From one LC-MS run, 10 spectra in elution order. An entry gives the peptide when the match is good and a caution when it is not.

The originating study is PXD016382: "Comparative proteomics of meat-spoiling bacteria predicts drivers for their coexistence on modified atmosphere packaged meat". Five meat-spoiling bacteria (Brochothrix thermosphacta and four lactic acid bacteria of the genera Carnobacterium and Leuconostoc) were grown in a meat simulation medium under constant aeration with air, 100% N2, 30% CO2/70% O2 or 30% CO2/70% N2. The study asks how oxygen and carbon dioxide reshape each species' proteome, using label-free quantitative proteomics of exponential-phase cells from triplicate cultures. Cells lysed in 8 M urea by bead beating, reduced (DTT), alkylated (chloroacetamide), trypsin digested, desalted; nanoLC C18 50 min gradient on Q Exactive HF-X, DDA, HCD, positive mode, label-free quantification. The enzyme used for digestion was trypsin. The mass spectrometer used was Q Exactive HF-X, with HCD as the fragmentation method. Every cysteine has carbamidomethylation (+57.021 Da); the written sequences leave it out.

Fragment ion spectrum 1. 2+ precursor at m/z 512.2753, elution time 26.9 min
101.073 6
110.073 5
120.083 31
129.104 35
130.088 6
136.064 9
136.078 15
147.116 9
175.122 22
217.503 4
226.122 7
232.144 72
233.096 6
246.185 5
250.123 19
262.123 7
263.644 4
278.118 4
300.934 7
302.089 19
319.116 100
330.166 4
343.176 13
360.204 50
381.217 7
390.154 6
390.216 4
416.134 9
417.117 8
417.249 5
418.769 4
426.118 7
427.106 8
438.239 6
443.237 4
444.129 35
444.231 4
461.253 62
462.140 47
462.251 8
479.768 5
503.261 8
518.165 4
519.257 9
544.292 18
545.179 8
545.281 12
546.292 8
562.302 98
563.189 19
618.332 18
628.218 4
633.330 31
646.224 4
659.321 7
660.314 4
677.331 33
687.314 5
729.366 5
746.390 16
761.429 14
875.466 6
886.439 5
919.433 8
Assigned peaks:
mz,ion
175.122,y(1)
417.249,y(3)
546.292,y(4)
633.330,y(5)
761.429,y(6)
381.217,y(6)²⁺
875.466,y(7)
438.239,y(7)²⁺
262.123,b(2)
390.216,b(3)
503.261,parent-NH3²⁺
120.083,imm F
Best match: FNKSEIER selected as M+1 (0.90)
Residues the ladder does not order: I6-E7

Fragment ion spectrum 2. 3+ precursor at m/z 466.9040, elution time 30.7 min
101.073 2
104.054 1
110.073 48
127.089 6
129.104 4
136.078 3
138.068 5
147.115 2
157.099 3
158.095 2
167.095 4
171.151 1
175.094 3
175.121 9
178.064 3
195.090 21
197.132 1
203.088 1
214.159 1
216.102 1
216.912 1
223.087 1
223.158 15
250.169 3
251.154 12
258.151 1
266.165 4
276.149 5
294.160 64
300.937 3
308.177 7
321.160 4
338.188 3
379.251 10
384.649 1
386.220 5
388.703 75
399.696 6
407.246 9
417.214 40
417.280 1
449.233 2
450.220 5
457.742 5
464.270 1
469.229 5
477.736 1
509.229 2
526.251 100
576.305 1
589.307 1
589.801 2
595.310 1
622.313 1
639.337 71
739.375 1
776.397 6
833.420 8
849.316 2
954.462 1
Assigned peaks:
mz,ion
147.115,y(1)
576.305,y(5)
739.375,y(6)
954.462,y(8)
477.736,y(8)²⁺
203.088,b(2)
129.104,y(1)-H2O
258.151,y(2)-H2O
469.229,y(8)-NH3²⁺
589.307,y(10)-H2O²⁺
589.801,y(10)-NH3²⁺
175.094,a(2)
101.073,imm Q
104.054,imm M
136.078,imm Y
Best match: AMQISQYGKDEK selected as M+1 (0.70); alternatively anything else (0.30)

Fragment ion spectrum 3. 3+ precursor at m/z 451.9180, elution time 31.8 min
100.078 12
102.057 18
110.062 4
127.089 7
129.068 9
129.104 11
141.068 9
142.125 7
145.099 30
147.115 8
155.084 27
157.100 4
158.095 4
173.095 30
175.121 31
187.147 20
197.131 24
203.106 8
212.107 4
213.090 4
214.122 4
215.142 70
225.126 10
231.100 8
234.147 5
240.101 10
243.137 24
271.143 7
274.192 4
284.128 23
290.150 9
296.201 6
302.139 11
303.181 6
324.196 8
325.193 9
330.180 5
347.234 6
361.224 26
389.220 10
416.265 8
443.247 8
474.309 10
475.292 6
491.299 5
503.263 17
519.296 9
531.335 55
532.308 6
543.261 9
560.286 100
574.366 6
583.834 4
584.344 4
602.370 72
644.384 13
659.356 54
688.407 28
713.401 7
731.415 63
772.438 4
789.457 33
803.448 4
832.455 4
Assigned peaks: none made
Best match: not identified

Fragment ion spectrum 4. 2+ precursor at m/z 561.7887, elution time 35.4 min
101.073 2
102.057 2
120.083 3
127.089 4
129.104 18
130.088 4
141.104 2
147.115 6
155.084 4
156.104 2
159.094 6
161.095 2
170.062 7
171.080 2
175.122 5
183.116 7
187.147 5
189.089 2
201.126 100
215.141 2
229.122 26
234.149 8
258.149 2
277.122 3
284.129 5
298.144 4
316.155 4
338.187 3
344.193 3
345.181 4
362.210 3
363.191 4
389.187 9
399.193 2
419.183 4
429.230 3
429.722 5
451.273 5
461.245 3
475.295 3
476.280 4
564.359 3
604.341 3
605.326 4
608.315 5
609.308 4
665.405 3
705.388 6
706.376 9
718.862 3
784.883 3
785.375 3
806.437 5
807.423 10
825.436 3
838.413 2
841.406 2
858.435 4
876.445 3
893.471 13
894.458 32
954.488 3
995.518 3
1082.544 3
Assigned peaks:
mz,ion
147.115,y(1)
234.149,y(2)
363.191,y(3)
476.280,y(4)
605.326,y(5)
706.376,y(6)
807.423,y(7)
894.458,y(8)
229.122,b(2)
316.155,b(3)
129.104,y(1)-H2O
130.088,y(1)-NH3
345.181,y(3)-H2O
876.445,y(8)-H2O
298.144,b(3)-H2O
399.193,b(4)-H2O
201.126,a(2)
161.095,internal ST-CO
171.080,internal ST-H2O
189.089,internal ST
419.183,internal STTE
102.057,imm E
Best match: DLSTTEIQ(deam)SK (0.85); alternatively anything else (0.15)
Residues the ladder does not order: D1-L2

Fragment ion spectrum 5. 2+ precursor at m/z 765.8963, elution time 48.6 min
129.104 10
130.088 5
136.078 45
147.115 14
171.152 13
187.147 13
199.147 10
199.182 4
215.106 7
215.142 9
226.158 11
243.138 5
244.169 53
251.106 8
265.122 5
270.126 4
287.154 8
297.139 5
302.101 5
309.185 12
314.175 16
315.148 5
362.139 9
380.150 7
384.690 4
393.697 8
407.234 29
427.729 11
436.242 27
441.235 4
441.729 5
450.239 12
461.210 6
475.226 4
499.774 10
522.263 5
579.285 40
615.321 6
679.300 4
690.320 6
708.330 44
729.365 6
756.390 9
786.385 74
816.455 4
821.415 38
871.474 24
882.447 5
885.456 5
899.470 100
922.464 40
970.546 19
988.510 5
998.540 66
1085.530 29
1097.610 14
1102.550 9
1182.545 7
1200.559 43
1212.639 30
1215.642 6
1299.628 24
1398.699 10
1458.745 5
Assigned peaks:
mz,ion
147.115,y(1)
816.455,y(7)
988.510,y(9)
1102.550,y(10)
1215.642,y(11)
315.148,b(2)
129.104,y(1)-H2O
130.088,y(1)-NH3
1085.530,y(10)-NH3
297.139,b(2)-H2O
287.154,a(2)
756.390,parent-H2O²⁺
Best match: QWINGDADLQLEK selected as M+1 (0.80); alternatively anything else (0.20)

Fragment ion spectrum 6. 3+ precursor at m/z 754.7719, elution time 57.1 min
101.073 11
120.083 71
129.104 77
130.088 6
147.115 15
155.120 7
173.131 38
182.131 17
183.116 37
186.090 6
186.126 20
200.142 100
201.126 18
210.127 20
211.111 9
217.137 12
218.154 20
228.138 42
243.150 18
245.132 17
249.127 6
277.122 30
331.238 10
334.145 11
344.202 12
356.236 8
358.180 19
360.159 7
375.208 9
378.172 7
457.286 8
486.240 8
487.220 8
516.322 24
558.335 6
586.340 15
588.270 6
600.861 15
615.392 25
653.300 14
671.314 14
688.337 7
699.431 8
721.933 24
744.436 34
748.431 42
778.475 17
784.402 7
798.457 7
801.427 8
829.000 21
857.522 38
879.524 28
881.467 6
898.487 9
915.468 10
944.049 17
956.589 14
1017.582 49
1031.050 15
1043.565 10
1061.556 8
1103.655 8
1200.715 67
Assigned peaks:
mz,ion
147.115,y(1)
218.154,y(2)
331.238,y(3)
516.322,y(5)
615.392,y(6)
744.436,y(7)
857.522,y(8)
956.589,y(9)
1103.655,y(10)
1200.715,y(11)
600.861,y(11)²⁺
721.933,y(14)²⁺
778.475,y(15)²⁺
829.000,y(16)²⁺
879.524,y(17)²⁺
944.049,y(18)²⁺
1017.582,y(19)²⁺
228.138,b(2)
375.208,b(3)
129.104,y(1)-H2O
130.088,y(1)-NH3
201.126,y(2)-NH3
210.127,b(2)-H2O
211.111,b(2)-NH3
358.180,b(3)-NH3
486.240,b(4)-H2O
588.270,b(5)-NH3
688.337,b(6)-H2O
801.427,b(7)-H2O
915.468,b(9)-H2O
1043.565,b(10)-H2O
101.073,a(1)
200.142,a(2)
748.431,parent-H2O³⁺
186.090,internal GQ
186.126,internal GK
217.137,internal PF-CO
243.150,internal GGK
245.132,internal PF
249.127,internal FE-CO
277.122,internal FE
344.202,internal PFV
356.236,internal LGGK
360.159,internal FET-H2O
378.172,internal FET
457.286,internal PFVI
120.083,imm F
Best match: QVFETTLGGKPFVIEVGQIAK selected as M+1 (0.99)
Residues the ladder does not order: Q1-V2, G8-K10, G17-Q18

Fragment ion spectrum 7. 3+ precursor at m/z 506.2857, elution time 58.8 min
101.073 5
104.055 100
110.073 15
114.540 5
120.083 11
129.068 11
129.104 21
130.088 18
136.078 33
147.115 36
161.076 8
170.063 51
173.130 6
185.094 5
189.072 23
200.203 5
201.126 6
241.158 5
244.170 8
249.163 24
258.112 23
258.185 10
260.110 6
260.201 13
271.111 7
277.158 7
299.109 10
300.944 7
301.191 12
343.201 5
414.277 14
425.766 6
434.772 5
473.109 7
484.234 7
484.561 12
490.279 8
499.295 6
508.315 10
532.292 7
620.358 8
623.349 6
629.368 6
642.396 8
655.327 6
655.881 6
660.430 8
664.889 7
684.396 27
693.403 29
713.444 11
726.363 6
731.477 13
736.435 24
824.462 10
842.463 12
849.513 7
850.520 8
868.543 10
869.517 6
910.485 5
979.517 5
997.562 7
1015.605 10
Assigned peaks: none made
Best match: not identified

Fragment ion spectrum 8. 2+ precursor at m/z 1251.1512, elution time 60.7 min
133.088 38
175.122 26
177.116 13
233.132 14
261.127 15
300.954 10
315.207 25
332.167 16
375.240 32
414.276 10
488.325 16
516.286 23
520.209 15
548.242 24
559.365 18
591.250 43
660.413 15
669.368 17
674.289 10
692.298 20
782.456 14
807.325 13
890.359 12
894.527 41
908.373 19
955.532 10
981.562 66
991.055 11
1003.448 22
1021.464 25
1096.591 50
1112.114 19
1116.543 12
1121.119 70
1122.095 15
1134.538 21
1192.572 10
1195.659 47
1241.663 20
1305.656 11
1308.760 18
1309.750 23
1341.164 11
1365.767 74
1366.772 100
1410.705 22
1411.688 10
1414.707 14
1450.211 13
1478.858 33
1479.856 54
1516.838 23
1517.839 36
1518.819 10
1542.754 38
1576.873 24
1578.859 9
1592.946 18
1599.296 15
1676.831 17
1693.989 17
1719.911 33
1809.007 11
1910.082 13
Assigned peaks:
mz,ion
175.122,y(1)
375.240,y(3)
488.325,y(4)
559.365,y(5)
660.413,y(6)
894.527,y(8)
981.562,y(9)
1096.591,y(10)
1195.659,y(11)
1365.767,y(13)
1478.858,y(14)
520.209,b(5)
591.250,b(6)
692.298,b(7)
807.325,b(8)
908.373,b(9)
1021.464,b(10)
1134.538,b(11)
674.289,b(7)-H2O
890.359,b(9)-H2O
1003.448,b(10)-H2O
1116.543,b(11)-H2O
233.132,internal PY-CO
261.127,internal PY
332.167,internal PYA
548.242,internal PYATD
1366.772,y(13) 13C
1479.856,y(14) 13C
Best match: SGDPYATDTLLGLVDSPHTALSLR selected as M+2 (0.90)
Residues the ladder does not order: S1-Y5, G12-L13, P17-H18, S22-L23

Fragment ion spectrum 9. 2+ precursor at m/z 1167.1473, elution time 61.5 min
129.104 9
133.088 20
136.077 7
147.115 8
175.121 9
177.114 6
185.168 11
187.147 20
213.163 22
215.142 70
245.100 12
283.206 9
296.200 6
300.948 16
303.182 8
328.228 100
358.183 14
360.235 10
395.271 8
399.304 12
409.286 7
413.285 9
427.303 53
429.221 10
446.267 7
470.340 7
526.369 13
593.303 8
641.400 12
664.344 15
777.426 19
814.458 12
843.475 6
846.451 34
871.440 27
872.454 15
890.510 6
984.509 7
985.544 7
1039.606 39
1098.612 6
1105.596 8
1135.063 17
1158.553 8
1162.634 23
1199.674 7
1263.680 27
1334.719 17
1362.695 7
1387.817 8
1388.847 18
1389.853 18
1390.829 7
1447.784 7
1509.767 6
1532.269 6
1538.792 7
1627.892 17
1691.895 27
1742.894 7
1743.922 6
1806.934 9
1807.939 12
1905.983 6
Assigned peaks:
mz,ion
175.121,y(1)
303.182,y(2)
843.475,y(7)
1039.606,y(9)
213.163,b(2)
360.235,b(3)
185.168,a(2)
Best match: IVFLSSFGDNNVPVANELIQR selected as M+1 (0.85); alternatively anything else (0.15)
Residues the ladder does not order: I1-V2, L4-V12, P13-V14, A15-I19

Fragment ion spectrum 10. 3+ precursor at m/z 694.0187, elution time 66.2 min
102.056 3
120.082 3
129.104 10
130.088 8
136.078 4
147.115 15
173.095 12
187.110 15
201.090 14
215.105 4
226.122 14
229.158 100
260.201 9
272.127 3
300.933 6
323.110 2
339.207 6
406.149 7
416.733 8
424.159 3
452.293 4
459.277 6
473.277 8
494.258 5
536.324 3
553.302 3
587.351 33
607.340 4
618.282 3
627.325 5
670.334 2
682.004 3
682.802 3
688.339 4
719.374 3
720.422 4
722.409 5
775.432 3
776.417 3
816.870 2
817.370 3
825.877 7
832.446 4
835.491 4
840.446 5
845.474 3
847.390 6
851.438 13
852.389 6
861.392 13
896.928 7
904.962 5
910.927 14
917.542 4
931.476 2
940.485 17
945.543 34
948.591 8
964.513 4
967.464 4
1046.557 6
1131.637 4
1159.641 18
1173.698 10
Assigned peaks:
mz,ion
147.115,y(1)
260.201,y(2)
845.474,y(9)
627.325,y(12)²⁺
719.374,y(14)²⁺
840.446,y(16)²⁺
904.962,y(17)²⁺
940.485,y(18)²⁺
201.090,b(2)
272.127,b(3)
129.104,y(1)-H2O
130.088,y(1)-NH3
931.476,y(18)-H2O²⁺
173.095,a(2)
688.339,parent-NH3³⁺
102.056,imm E
Best match: AEAEEILAQLEEAGASAVIK + a calcium ion in place of two protons (+37.947 Da) (site open) (0.40); alternatively anything else (0.60)